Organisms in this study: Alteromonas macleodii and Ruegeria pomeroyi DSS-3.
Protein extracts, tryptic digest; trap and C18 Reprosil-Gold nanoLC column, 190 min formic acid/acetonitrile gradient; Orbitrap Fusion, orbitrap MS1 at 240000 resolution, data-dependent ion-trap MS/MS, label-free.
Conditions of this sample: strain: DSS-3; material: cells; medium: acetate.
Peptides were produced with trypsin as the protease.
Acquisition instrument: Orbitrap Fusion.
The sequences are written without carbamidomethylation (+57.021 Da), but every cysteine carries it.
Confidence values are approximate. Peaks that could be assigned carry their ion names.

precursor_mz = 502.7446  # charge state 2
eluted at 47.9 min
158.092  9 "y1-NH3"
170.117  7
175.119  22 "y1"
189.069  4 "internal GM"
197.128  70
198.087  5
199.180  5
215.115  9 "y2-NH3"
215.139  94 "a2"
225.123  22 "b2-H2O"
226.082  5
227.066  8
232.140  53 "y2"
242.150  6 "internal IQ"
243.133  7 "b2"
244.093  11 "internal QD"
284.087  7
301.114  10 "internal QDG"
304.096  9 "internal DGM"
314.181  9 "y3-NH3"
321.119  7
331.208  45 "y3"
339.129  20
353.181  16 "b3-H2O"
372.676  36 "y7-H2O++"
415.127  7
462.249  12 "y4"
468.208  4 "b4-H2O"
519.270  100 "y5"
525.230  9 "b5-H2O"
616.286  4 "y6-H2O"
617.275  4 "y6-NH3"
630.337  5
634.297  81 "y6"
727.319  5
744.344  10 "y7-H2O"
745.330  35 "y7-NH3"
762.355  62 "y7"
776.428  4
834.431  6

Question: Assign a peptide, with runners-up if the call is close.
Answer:
1. EIQDGMVGR (confidence 99%)